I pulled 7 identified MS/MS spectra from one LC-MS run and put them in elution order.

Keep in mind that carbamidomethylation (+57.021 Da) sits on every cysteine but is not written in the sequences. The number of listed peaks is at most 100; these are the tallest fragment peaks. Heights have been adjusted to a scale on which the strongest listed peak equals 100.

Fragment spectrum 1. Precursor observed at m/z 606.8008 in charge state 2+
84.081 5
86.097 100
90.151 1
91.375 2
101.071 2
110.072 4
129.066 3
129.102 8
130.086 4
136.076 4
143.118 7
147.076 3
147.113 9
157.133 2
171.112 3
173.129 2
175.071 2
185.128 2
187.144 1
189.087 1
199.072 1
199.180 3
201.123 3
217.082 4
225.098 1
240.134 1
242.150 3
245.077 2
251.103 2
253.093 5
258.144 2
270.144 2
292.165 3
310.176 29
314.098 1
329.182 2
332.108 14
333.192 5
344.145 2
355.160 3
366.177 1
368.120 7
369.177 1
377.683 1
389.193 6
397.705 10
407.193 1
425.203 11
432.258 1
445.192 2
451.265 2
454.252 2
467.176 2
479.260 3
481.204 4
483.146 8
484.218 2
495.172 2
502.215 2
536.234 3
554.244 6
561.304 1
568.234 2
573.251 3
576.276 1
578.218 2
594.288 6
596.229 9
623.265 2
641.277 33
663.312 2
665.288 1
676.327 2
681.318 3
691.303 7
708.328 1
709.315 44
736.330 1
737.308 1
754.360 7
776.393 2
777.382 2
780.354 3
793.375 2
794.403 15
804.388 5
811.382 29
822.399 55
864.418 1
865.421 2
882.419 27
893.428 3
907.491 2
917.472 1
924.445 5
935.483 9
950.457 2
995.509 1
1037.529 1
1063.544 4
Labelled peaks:
86.10	imm(L/I)
147.11	y1
129.10	y1-H2O
84.08	imm(K-NH3)
924.45	y7
333.19	y2
130.09	y1-NH3
147.08	a2
270.14	b3-H2O
676.33	y5
175.07	b2
344.15	int. DEV
561.30	y4
1037.53	y8
432.26	y3
Putative peptide: SSLTFDEVWK picked at isotope +1 90%
Species: Segatella baroniae; Order not shown by the fragments: T4-F5

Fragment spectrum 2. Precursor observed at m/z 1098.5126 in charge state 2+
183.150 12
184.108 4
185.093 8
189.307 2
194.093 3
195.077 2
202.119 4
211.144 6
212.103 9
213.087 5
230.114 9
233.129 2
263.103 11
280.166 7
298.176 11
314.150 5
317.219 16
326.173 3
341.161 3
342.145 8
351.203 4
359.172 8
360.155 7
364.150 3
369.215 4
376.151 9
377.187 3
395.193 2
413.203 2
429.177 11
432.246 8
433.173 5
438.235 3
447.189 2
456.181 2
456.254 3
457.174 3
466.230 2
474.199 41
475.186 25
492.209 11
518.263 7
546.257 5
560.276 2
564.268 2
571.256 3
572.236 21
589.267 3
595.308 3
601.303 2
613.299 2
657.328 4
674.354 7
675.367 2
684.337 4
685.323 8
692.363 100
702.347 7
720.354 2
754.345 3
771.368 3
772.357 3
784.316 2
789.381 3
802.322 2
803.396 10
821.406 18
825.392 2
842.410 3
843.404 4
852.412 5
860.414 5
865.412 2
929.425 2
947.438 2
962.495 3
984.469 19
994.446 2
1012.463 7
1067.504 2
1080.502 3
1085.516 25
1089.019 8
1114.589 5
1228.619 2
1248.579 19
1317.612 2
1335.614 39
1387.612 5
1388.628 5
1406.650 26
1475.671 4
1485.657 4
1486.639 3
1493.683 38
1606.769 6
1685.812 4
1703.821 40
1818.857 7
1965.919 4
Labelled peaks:
692.36	y6
474.20	b4-H2O
1703.82	y15
1335.61	y11
1493.68	y13
1406.65	y12
1085.52	y9
475.19	b4-NH3
572.24	b5-NH3
984.47	y8
1248.58	y10
821.41	y7
317.22	y3
183.15	int. PL-CO
263.10	int. FD
492.21	b4
298.18	int. PLS
803.40	y7-H2O
376.15	int. PYD
230.11	b2
212.10	b2-H2O
432.25	y4
359.17	b3-H2O
685.32	b6-NH3
1089.02	p-H2O^2+
674.35	y6-H2O
702.35	b6
1818.86	y16
280.17	int. PLS-H2O
360.16	b3-NH3
1606.77	y14
211.14	int. PL
546.26	int. PYDGL
433.17	int. PYDG
1388.63	y12-H2O
213.09	b2-NH3
860.41	b8
852.41	y15^2+
1485.66	b13-H2O
684.34	b6-H2O
202.12	a2
1965.92	y17
1685.81	y15-H2O
369.22	int. PLSA
1475.67	y13-H2O
377.19	b3
364.15	int. TFD
772.36	b7-NH3
595.31	y5
1486.64	b13-NH3
771.37	b7-H2O
571.26	b5-H2O
789.38	b7
842.41	b8-H2O
589.27	b5
326.17	int. DPL
1317.61	y11-H2O
1067.50	y9-H2O
413.20	int. DPLS
Putative peptide: QTFDPLSASYTYEPYDGLK picked at isotope +1 99%
Species: Segatella baroniae; Order not shown by the fragments: Q1-T2, G17-K19

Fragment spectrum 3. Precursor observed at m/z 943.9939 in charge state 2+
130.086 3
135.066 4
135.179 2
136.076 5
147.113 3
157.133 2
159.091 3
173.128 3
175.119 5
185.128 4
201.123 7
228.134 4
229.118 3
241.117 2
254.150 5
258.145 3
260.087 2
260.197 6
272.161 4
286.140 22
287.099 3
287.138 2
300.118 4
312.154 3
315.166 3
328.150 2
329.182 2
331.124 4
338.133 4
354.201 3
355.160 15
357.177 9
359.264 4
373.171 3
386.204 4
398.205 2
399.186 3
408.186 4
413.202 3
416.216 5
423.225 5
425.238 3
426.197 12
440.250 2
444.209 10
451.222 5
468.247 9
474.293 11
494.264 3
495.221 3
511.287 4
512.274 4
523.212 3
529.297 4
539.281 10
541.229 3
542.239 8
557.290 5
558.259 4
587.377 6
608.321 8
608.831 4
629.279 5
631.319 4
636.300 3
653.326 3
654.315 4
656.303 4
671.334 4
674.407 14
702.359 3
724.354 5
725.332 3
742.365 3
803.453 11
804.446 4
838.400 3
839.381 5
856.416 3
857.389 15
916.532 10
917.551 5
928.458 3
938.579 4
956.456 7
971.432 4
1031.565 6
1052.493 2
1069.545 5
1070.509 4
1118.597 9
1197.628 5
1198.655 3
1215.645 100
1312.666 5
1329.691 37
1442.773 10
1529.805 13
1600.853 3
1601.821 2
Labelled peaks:
1215.65	y11
1329.69	y12
286.14	b3
674.41	y6
1529.81	y14
426.20	b5-H2O
803.45	y7
474.29	y4
1442.77	y13
444.21	b5
916.53	y8
539.28	b6-H2O
1118.60	y10
357.18	b4
608.32	y11^2+
201.12	int. SL
1031.57	y9
587.38	y5
260.20	y2
254.15	int. IAS-H2O
557.29	b6
1312.67	y12-NH3
1197.63	y11-H2O
416.22	a5
629.28	int. PSDIES
228.13	int. LN
185.13	int. IA
654.32	b7-NH3
359.26	y3
671.33	b7
300.12	int. PSD
529.30	a6
272.16	int. IAS
386.20	int. ASLN
147.11	y1
173.13	int. SL-CO
258.15	a3
315.17	int. SLN
413.20	int. PSDI
838.40	b9-NH3
653.33	b7-H2O
229.12	int. DI
1600.85	y15
130.09	y1-NH3
329.18	a4
157.13	int. IA-CO
Putative peptide: GDIASLNPSDIESIDVLK picked at isotope +1 99%
Species: Segatella baroniae; Order not shown by the fragments: G1-I3

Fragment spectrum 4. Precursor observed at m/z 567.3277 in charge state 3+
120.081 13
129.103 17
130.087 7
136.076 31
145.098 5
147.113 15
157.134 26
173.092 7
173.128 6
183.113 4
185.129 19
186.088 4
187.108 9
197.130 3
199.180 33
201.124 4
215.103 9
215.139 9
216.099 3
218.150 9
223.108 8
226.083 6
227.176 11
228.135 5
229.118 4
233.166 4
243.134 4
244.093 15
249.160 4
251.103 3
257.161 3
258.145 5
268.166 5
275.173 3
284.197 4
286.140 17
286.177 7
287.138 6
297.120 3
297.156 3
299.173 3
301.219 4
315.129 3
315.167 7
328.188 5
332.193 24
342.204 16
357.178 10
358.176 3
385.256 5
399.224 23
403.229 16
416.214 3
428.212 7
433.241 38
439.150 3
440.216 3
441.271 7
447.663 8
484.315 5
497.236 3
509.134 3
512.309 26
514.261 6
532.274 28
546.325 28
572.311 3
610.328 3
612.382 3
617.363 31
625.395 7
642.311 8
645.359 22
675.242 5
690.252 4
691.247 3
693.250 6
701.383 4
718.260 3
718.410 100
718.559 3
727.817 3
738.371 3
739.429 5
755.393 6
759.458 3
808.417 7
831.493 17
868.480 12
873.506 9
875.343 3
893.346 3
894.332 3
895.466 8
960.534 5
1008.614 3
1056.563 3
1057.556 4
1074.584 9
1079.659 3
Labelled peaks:
718.41	y7
433.24	y4
199.18	a2
617.36	y6
546.33	y5
157.13	int. AI-CO
512.31	b5
332.19	y3
399.22	int. IDVA
185.13	int. AI
129.10	y1-H2O
831.49	y8
286.14	int. DVA
342.20	b3
244.09	int. NE
147.11	y1
868.48	b8
227.18	b2
357.18	int. INE
187.11	int. DV-CO
215.10	int. DV
215.14	int. IT
1074.58	y10
625.40	b6
286.18	int. ITA
315.17	y3-NH3
130.09	y1-NH3
428.21	int. AINE
173.09	int. TA
441.27	b4
226.08	int. NE-H2O
268.17	int. ITA-H2O
258.15	y2-NH3
960.53	y9
484.32	a5
228.14	int. IN
739.43	b7
145.10	int. TA-CO
328.19	int. IDV
243.13	int. EI
701.38	y7-NH3
201.12	int. ID-CO
284.20	int. VAI
229.12	int. ID
1057.56	y10-NH3
186.09	int. GQ
416.21	y4-NH3
197.13	int. IT-H2O
216.10	int. NE-CO
257.16	y2-H2O
275.17	y2
1056.56	y10-H2O
299.17	int. AIN
Putative peptide: IIDVAINEITAITGQK picked at isotope +1 99%
Species: Segatella baroniae; Order not shown by the fragments: none

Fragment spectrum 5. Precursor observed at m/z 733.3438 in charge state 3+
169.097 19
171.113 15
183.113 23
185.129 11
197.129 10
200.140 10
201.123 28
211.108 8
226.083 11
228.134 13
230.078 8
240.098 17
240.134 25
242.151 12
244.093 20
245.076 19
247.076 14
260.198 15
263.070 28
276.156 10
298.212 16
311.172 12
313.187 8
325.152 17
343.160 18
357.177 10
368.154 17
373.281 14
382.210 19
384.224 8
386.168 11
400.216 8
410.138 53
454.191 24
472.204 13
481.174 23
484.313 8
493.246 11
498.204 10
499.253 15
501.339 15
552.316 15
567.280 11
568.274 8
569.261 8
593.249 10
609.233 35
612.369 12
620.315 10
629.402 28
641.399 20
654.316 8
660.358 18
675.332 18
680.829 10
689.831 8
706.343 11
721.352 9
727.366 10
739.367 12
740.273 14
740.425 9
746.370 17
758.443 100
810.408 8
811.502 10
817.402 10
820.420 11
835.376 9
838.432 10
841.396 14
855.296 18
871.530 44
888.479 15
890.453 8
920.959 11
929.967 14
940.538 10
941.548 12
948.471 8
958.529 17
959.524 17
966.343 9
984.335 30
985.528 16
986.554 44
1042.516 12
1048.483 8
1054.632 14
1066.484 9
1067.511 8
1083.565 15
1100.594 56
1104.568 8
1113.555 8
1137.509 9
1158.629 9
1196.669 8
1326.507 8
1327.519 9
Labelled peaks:
758.44	y6
1100.59	y9
410.14	b3
986.55	y8
871.53	y7
609.23	b5
984.34	b8
263.07	b2
629.40	y5
481.17	b4
855.30	b7
343.16	int. LND
368.15	int. EQQ-H2O
1083.57	y9-NH3
499.25	int. IEQQ
501.34	y4
260.20	y2
740.27	b6
373.28	y3
472.20	int. DELN
612.37	y5-NH3
386.17	int. EQQ
357.18	int. ELN
740.43	y6-H2O
1327.52	b11 isotope
966.34	b8-H2O
484.31	y4-NH3
1196.67	y10-NH3
1326.51	b11
Putative peptide: M(+15.99)DFAQMDELNDIEQQLIK picked at isotope +1 99%
Species: Segatella baroniae; Order not shown by the fragments: M1-D2, I17-K18

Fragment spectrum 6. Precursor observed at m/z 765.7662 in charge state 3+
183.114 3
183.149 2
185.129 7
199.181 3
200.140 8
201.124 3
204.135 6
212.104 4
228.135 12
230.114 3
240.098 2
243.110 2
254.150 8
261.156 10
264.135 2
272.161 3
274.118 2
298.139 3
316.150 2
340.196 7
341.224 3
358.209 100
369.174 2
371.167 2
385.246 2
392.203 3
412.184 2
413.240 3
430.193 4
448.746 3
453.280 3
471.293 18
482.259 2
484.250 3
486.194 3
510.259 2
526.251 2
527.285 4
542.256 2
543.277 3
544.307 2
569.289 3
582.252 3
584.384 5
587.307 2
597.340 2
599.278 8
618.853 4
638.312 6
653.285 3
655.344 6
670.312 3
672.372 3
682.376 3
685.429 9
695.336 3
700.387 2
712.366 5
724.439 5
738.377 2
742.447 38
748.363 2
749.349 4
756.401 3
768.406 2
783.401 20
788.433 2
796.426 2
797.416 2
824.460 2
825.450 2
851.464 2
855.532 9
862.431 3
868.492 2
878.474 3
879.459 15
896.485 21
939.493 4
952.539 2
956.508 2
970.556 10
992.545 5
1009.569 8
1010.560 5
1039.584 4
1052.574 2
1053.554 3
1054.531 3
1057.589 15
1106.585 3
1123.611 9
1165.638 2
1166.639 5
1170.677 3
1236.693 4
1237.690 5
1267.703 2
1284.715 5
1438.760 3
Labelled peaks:
358.21	y4
742.45	y8
896.49	b8
783.40	b7
471.29	y5
1057.59	y11
879.46	b8-NH3
228.14	int. IN
261.16	y3
970.56	y10
855.53	y9
1123.61	b10
685.43	y7
200.14	int. IN-CO
1009.57	b9
254.15	int. IGT-H2O
340.20	y4-H2O
185.13	b2
204.14	y2
655.34	b6
638.31	b6-NH3
724.44	y8-H2O
992.55	b9-NH3
1284.72	y13
1237.69	b11 isotope
527.29	b5
1236.69	b11
1039.58	y11-H2O
430.19	int. NLSD
212.10	int. PGG
201.12	int. LS
486.19	int. DNQQ
1438.76	b13
413.24	b4
1106.59	b10-NH3
484.25	int. NQQI
878.47	b8-H2O
298.14	int. LSD-H2O
183.11	int. LS-H2O
1170.68	y12
272.16	int. IGT
385.25	a4
371.17	int. NQQ
952.54	y10-H2O
316.15	int. LSD
243.11	int. NQ
510.26	b5-NH3
868.49	a8
1267.70	y13-NH3
Putative peptide: LALDNQQIINLSDIGTLLPGGK picked at isotope +2 99%
Species: Segatella baroniae; Order not shown by the fragments: L1-A2, L3-D4, T16-L17, G21-K22

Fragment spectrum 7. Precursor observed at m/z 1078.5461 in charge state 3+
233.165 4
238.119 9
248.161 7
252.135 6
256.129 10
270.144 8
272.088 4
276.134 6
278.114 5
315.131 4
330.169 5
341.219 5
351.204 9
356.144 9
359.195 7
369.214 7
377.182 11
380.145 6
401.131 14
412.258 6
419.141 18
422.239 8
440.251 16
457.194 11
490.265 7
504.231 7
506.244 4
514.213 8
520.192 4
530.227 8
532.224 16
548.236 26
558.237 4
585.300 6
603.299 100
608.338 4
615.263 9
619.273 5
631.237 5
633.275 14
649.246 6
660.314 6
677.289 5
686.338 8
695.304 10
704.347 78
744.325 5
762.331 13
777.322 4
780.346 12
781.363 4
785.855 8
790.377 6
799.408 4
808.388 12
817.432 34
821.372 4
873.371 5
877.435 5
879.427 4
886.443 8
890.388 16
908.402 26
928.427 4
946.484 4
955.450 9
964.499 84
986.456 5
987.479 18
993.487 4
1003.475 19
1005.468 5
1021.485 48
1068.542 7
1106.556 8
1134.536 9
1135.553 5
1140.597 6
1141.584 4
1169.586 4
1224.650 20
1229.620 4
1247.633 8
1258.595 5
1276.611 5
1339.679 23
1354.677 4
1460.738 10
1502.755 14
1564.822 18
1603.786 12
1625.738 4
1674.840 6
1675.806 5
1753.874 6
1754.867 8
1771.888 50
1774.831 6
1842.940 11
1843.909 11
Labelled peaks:
603.30	y5
964.50	y8
704.35	y6
1771.89	y15
1021.49	b9
817.43	y7
548.24	int. PATYD
908.40	b8
1339.68	y11
1224.65	y10
1003.48	b9-H2O
419.14	b4
532.22	b5
440.25	int. PASIA
890.39	b8-H2O
401.13	b4-H2O
633.28	b6
1502.76	y12
762.33	b7-H2O
1603.79	y13
780.35	b7
457.19	int. TPEE
377.18	int. TFQ
1842.94	y16
695.30	int. PATYDF
1460.74	b14
256.13	int. PAS
238.12	int. PAS-H2O
615.26	b6-H2O
356.14	int. PEE
686.34	y6-H2O
1754.87	y15-NH3
514.21	b5-H2O
886.44	y15^2+
270.14	int. PAT
248.16	y2
490.27	int. ITFQ
369.21	int. IPAS
504.23	a5
359.20	y3-H2O
276.13	int. FQ
1674.84	y14
1753.87	y15-H2O
380.15	int. TYD
252.14	int. PAT-H2O
330.17	int. SEI
1276.61	b12
1258.60	b12-H2O
877.44	y15-H2O^2+
272.09	b3-H2O
993.49	a9
946.48	y8-H2O
506.24	y4
Putative peptide: SDSEITFQIPASIAPATYDFIFITPEETK picked at isotope +2 90%
Species: Segatella baroniae; Order not shown by the fragments: S1-E4, P10-S12, F20-I21, T28-K29

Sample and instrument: Origin (species): Segatella baroniae B14. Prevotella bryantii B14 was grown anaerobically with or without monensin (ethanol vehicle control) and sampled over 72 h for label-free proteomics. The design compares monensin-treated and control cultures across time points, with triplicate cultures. Sample conditions: strain: B14; material: cells; medium: M2-B. Protease: trypsin. The instrument in this experiment was Q Exactive HF; ions were fragmented by HCD.